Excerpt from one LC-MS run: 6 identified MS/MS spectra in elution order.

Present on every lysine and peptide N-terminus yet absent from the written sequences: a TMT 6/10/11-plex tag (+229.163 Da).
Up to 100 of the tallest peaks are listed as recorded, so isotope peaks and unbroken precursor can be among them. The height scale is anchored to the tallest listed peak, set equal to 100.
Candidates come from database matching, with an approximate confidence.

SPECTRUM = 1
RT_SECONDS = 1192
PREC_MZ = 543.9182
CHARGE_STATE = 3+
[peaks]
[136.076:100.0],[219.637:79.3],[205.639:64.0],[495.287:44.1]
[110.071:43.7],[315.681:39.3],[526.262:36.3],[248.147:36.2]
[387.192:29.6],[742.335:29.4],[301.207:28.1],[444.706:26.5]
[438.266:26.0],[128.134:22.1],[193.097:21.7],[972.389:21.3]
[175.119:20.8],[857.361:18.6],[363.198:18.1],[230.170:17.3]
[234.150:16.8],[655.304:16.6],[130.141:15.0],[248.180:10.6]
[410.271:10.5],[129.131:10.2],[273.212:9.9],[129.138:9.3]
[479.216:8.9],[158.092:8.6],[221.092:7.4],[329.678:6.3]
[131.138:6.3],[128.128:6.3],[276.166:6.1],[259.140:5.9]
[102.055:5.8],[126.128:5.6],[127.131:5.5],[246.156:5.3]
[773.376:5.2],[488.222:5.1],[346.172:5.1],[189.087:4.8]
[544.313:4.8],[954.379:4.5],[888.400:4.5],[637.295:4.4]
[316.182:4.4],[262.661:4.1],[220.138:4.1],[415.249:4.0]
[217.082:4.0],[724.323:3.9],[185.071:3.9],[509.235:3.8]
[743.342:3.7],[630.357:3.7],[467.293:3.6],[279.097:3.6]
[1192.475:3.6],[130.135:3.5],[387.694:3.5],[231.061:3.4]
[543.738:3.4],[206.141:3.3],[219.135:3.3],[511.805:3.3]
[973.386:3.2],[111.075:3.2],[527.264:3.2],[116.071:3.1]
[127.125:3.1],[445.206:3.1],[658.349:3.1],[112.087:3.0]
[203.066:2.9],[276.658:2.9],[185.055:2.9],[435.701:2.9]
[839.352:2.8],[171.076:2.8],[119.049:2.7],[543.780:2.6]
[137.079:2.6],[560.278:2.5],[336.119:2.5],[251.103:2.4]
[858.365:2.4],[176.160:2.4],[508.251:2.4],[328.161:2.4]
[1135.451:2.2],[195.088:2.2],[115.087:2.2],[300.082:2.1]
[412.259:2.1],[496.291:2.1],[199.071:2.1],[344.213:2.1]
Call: AHGYDDSEYSTR - 99%
Monoisotopic mass: 1628.7270 Da
Mass error: +3.6 ppm
From protein: AP2 domain transcription factor AP2-O5, putative (PF3D7_1449500, Q8IKY0)
Residues: 585-596
Neutral mass: 1628.733 Da
Order taken from the database: none
Assignments:
102.055,imm(E)
110.071,imm(H)
111.075,imm(H) 13C
112.087,imm(R-17)
126.128,tag reporter
127.125,tag reporter
127.131,tag reporter
128.128,tag reporter
128.134,tag reporter
129.131,tag reporter
129.138,tag reporter
130.135,tag reporter
130.141,tag reporter
131.138,tag reporter
136.076,imm(Y)
137.079,imm(Y) 13C
158.092,y1-17
171.076,internal ST-18
175.119,y1
185.055,internal DS-18
189.087,internal ST
193.097,internal GY-28
195.088,internal HG
199.071,internal SE-18
203.066,internal DS
217.082,internal SE
219.637,b2^2+
220.138,b2^2+ 13C
221.092,internal GY
230.170,whole tag
231.061,internal DD
248.147,b3^2+
251.103,internal YS
259.140,y2-17
273.212,a1
276.166,y2
279.097,internal YD
301.207,b1
329.678,b4^2+
336.119,internal GYD
346.172,y3-17
363.198,y3
387.192,b5^2+
387.694,b5^2+ 13C
410.271,a2
435.701,b6-18^2+
438.266,b2
444.706,b6^2+
445.206,b6^2+ 13C
467.293,a3
479.216,b7-18^2+
488.222,b7^2+
495.287,b3
496.291,b3 13C
508.251,y4-18
509.235,y4-17
526.262,y4
527.264,y4 13C
630.357,a4
637.295,y5-18
655.304,y5
658.349,b4
724.323,y6-18
742.335,y6
743.342,y6 13C
773.376,b5
839.352,y7-18
857.361,y7
858.365,y7 13C
888.400,b6
954.379,y8-18
972.389,y8
973.386,y8 13C
1135.451,y9
1192.475,y10

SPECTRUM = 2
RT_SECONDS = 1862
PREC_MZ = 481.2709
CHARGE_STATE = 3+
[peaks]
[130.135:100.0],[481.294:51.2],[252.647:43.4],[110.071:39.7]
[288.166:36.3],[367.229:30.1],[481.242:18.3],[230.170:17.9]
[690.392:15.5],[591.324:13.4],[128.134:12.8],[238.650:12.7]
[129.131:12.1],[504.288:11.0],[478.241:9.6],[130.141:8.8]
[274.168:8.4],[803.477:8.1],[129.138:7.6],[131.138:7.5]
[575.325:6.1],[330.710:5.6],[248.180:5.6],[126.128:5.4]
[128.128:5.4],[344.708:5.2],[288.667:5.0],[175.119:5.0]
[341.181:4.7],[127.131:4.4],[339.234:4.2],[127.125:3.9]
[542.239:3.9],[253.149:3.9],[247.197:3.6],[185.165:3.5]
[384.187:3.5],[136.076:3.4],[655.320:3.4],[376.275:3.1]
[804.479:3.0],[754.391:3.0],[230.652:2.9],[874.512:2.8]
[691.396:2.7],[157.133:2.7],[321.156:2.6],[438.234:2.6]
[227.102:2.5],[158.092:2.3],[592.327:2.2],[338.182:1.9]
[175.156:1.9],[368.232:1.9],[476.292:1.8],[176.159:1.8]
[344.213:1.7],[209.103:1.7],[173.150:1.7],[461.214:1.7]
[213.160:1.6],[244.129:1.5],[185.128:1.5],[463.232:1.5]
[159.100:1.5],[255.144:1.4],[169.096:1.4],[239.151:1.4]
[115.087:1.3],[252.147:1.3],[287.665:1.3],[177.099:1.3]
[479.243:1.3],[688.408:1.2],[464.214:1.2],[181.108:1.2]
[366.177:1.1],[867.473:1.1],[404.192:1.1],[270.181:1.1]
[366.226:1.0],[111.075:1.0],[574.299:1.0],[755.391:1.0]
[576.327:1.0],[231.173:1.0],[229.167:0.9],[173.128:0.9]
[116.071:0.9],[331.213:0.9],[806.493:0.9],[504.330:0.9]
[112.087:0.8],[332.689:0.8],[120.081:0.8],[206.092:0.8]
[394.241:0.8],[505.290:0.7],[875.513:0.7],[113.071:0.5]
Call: HHAIVLGM(ox)YR - 99%
Monoisotopic mass: 1440.7863 Da
Mass error: +3.2 ppm
From protein: rRNA 2'-O-methyltransferase fibrillarin (fib, O15647)
Residues: 292-301
Neutral mass: 1440.791 Da
Order taken from the database: G7-M8
Assignments:
110.071,imm(H)
111.075,imm(H) 13C
112.087,imm(R-17)
126.128,tag reporter
127.125,tag reporter
127.131,tag reporter
128.128,tag reporter
128.134,tag reporter
129.131,tag reporter
129.138,tag reporter
130.135,tag reporter
130.141,tag reporter
131.138,tag reporter
136.076,imm(Y)
157.133,internal AI-28
158.092,y1-17
175.119,y1
181.108,internal HA-28
185.128,internal AI
185.165,internal IV-28
209.103,internal HA
213.160,internal IV
230.170,whole tag
231.173,whole tag 13C
252.647,b2^2+
253.149,b2^2+ 13C
270.181,internal VLG
288.166,b3^2+
288.667,b3^2+ 13C
321.156,y2-17
338.182,y2
339.234,a1
344.708,b4^2+
367.229,b1
368.232,b1 13C
394.241,b5^2+
476.292,a2
478.241,y4-64
479.243,y4-64 13C
504.288,b2
505.290,b2 13C
542.239,y4
575.325,b3
576.327,b3 13C
591.324,y5-64
592.327,y5-64 13C
655.320,y5
688.408,b4
690.392,y6-64
691.396,y6-64 13C
754.391,y6
755.391,y6 13C
803.477,y7-64
804.479,y7-64 13C
867.473,y7
874.512,y8-64
875.513,y8-64 13C

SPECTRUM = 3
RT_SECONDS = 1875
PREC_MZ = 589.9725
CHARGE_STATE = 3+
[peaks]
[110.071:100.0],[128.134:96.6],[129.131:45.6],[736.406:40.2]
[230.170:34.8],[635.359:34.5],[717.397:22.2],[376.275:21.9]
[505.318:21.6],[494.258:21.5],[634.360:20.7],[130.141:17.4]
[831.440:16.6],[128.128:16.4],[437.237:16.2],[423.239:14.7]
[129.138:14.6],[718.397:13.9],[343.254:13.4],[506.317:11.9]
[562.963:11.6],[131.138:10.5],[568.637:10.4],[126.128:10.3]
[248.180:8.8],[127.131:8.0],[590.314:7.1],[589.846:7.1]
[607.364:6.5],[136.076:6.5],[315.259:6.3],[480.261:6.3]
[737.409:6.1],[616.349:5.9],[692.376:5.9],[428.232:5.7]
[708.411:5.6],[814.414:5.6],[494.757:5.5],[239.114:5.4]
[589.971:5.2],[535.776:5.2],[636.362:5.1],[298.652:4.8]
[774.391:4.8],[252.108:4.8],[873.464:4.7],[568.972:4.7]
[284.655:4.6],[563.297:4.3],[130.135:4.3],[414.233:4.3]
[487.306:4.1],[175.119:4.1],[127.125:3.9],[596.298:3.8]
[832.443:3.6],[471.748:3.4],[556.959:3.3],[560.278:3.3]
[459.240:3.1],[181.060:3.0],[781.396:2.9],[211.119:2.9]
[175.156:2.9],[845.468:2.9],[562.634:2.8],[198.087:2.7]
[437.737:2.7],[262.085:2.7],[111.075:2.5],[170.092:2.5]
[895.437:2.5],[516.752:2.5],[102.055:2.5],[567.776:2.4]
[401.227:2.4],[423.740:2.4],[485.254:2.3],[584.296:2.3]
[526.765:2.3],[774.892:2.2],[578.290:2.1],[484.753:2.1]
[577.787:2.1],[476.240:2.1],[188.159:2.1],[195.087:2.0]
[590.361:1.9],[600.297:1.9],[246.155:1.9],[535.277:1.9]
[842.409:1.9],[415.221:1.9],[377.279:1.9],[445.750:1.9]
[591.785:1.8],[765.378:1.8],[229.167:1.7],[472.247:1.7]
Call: IYETHNM(ox)EEK - 99%
Monoisotopic mass: 1766.8915 Da
Mass error: +2.4 ppm
From protein: GTP cyclohydrolase 1 (gtpcycI, O97071)
Residues: 13-22
Neutral mass: 1766.896 Da
Order taken from the database: Y2-E3
Assignments:
102.055,imm(E)
110.071,imm(H)
111.075,imm(H) 13C
126.128,tag reporter
127.125,tag reporter
127.131,tag reporter
128.128,tag reporter
128.134,tag reporter
129.131,tag reporter
129.138,tag reporter
130.135,tag reporter
130.141,tag reporter
131.138,tag reporter
136.076,imm(Y)
211.119,internal TH-28
230.170,whole tag
239.114,internal TH
252.108,internal HN
262.085,internal NM(ox)
315.259,a1
343.254,b1
376.275,y1
377.279,y1 13C
428.232,b5-18^2+
437.237,b5^2+
437.737,b5^2+ 13C
484.753,y6-64^2+
485.254,b6-18^2+
487.306,y2-18
494.258,b6^2+
494.757,b6^2+ 13C
505.318,y2
506.317,y2 13C
516.752,y6^2+
567.776,b7^2+
568.637,prec-64^3+
568.972,prec-64^3+ 13C
584.296,prec-17^3+
589.971,prec^3+
607.364,a3
616.349,y3-18
634.360,y3
635.359,b3
636.362,b3 13C
708.411,a4
717.397,y4-64
718.397,y4-64 13C
736.406,b4
737.409,b4 13C
781.396,y4
831.440,y5-64
832.443,y5-64 13C
845.468,a5
873.464,b5
895.437,y5

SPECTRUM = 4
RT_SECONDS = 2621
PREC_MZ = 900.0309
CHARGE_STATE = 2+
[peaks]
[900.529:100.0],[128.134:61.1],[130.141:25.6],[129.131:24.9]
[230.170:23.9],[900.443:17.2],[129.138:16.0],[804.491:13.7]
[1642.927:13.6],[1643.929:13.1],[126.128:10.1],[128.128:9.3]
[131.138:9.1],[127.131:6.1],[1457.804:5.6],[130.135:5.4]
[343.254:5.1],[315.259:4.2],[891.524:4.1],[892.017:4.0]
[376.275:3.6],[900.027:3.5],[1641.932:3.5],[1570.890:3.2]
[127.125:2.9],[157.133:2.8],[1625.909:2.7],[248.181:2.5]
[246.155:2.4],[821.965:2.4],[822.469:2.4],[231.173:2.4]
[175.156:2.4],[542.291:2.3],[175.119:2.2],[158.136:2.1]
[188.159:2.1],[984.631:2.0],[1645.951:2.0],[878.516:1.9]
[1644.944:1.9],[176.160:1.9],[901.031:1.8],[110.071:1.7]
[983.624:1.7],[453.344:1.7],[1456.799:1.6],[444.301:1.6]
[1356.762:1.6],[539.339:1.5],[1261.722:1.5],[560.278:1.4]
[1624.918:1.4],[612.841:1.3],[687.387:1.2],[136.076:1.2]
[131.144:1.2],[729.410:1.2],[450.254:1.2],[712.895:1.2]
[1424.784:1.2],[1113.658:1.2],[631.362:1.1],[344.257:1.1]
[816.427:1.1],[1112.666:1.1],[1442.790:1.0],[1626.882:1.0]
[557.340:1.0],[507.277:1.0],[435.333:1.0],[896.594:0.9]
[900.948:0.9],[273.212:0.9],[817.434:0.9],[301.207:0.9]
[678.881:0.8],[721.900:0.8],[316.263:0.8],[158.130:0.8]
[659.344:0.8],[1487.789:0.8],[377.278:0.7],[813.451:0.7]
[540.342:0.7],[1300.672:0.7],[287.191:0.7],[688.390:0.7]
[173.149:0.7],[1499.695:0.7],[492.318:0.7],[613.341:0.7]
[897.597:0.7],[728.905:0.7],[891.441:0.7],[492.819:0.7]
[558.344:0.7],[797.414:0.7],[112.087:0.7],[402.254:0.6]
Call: ITNEESKYK - 99%
Monoisotopic mass: 1798.0445 Da
Mass error: +1.5 ppm
From protein: 40S ribosomal protein S4 (PF3D7_1105400, Q8IIU8)
Residues: 114-122
Neutral mass: 1798.047 Da
Order taken from the database: N3-E4
Assignments:
126.128,tag reporter
127.125,tag reporter
127.131,tag reporter
128.128,tag reporter
128.134,tag reporter
129.131,tag reporter
129.138,tag reporter
130.135,tag reporter
130.141,tag reporter
131.138,tag reporter
131.144,tag reporter
136.076,imm(Y)
230.170,whole tag
231.173,whole tag 13C
315.259,a1
316.263,a1 13C
343.254,b1
344.257,b1 13C
376.275,y1
377.278,y1 13C
444.301,b2
492.318,y4^2+
492.819,y4^2+ 13C
539.339,y2
540.342,y2 13C
612.841,y6-17^2+
613.341,y6-17^2+ 13C
687.387,b4
688.390,b4 13C
728.905,y8^2+
729.410,y8^2+ 13C
816.427,b5
817.434,b5 13C
896.594,y3
897.597,y3 13C
900.027,prec^2+
983.624,y4
984.631,y4 13C
1112.666,y5
1456.799,y8

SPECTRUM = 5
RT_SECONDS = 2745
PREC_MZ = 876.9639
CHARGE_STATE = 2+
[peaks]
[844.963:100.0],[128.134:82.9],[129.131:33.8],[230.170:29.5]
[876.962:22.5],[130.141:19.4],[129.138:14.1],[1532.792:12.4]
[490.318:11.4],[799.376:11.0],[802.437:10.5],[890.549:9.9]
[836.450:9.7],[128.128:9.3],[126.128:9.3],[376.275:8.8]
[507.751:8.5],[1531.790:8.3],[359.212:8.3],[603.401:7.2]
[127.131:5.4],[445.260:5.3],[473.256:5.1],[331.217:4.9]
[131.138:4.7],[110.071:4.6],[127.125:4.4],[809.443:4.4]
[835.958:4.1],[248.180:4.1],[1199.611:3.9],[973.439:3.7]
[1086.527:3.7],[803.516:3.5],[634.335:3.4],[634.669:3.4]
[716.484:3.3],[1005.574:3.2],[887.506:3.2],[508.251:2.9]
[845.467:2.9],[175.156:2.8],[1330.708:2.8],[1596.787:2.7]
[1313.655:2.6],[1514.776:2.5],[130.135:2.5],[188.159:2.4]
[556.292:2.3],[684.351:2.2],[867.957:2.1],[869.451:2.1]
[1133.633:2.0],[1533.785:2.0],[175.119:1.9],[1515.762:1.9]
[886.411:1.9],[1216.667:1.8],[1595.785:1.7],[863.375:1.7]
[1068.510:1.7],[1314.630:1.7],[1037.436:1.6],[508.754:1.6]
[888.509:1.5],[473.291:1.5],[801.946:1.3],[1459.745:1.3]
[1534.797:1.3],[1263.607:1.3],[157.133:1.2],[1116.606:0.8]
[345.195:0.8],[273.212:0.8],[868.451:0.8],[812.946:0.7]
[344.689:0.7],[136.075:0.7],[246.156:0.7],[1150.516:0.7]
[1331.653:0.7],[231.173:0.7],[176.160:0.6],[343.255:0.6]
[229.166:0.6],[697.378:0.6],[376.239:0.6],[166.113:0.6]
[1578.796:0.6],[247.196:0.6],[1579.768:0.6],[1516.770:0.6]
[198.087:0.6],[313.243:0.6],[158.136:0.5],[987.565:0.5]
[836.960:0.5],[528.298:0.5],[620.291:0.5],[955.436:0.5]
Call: ENM(ox)QDSSLINK - 99%
Monoisotopic mass: 1751.9129 Da
Mass error: +0.2 ppm
From protein: Heat shock protein 90, putative (PF3D7_1118200, Q8III6)
Residues: 566-576
Neutral mass: 1751.913 Da
Order taken from the database: none
Assignments:
126.128,tag reporter
127.125,tag reporter
127.131,tag reporter
128.128,tag reporter
128.134,tag reporter
129.131,tag reporter
129.138,tag reporter
130.135,tag reporter
130.141,tag reporter
131.138,tag reporter
230.170,whole tag
231.173,whole tag 13C
331.217,a1
359.212,b1
376.275,y1
445.260,a2
473.256,b2
473.291,y2-17
490.318,y2
556.292,b3-64
603.401,y3
620.291,b3
684.351,b4-64
716.484,y4
799.376,b5-64
803.516,y5
844.963,prec-64^2+
845.467,prec-64^2+ 13C
863.375,b5
867.957,prec-18^2+
868.451,prec-18^2+ 13C
876.962,prec^2+
886.411,b6-64
890.549,y6
973.439,b7-64
987.565,y7-18
1005.574,y7
1037.436,b7
1086.527,b8-64
1116.606,y8-17
1133.633,y8
1150.516,b8
1199.611,b9-64
1216.667,y9-64
1263.607,b9
1313.655,b10-64
1330.708,y10-64

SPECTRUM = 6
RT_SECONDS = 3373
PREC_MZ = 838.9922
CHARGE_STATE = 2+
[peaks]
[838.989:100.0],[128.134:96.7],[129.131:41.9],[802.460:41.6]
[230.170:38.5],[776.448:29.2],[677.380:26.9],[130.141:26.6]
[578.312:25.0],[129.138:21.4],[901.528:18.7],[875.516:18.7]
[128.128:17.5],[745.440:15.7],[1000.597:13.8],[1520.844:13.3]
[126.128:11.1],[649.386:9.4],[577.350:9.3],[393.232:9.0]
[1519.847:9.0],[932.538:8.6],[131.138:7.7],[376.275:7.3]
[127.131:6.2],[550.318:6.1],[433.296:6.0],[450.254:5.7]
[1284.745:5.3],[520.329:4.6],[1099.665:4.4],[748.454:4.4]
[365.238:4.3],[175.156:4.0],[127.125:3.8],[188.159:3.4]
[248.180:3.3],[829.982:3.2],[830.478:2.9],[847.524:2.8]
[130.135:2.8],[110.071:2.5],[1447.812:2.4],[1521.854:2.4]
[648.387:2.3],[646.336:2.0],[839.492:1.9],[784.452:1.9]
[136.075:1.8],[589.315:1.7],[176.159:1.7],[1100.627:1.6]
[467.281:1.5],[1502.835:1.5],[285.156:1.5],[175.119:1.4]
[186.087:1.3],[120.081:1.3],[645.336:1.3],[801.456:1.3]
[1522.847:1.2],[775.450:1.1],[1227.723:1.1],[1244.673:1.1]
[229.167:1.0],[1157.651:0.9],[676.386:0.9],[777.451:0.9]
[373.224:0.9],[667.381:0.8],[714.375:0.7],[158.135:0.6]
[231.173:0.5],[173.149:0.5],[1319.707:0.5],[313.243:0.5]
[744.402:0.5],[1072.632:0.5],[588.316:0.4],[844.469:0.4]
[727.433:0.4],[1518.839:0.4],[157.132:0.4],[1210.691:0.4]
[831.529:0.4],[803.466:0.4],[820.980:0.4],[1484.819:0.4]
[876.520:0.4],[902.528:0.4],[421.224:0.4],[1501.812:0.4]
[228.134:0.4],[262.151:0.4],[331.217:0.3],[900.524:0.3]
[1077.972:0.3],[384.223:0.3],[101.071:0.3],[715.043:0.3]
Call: YGQVVVGPAGSGK - 99%
Monoisotopic mass: 1675.9663 Da
Mass error: +2.1 ppm
From protein: GPN-loop GTPase 3 (PF3D7_1349800, Q8IDK1)
Residues: 3-15
Neutral mass: 1675.970 Da
Order taken from the database: none
Assignments:
101.071,imm(Q)
126.128,tag reporter
127.125,tag reporter
127.131,tag reporter
128.128,tag reporter
128.134,tag reporter
129.131,tag reporter
129.138,tag reporter
130.135,tag reporter
130.141,tag reporter
131.138,tag reporter
136.075,imm(Y)
186.087,internal GQ
228.134,internal QV
230.170,whole tag
231.173,whole tag 13C
285.156,internal GQV
365.238,a1
373.224,y6^2+
376.275,y1
384.223,internal GQVV
393.232,b1
433.296,y2
450.254,b2
520.329,y3
550.318,a3
577.350,y4
578.312,b3
648.387,y5
649.386,a4
677.380,b4
727.433,y6-18
745.440,y6
748.454,a5
776.448,b5
777.451,b5 13C
784.452,y7-18
802.460,y7
803.466,y7 13C
829.982,prec-18^2+
830.478,prec-18^2+ 13C
838.989,prec^2+
839.492,prec^2+ 13C
847.524,a6
875.516,b6
876.520,b6 13C
901.528,y8
902.528,y8 13C
932.538,b7
1000.597,y9
1072.632,a9
1099.665,y10
1100.627,b9
1157.651,b10
1210.691,y11-17
1227.723,y11
1244.673,b11
1284.745,y12

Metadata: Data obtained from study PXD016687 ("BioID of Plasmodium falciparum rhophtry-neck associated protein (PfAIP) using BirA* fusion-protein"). The biological source of the sample is Plasmodium falciparum. Experimental condition: material: schizont-infected erythrocytes; genotype: PfAIP-2xFKBP-GFP with mCherry-FRB-BirA* ligase; extract: streptavidin enrichment of biotinylated proteins; method: TMT labelling, nanoLC-MS/MS Q Exactive Plus, positive DDA; mixed samples: rapalog-treated and untreated. Protease: trypsin.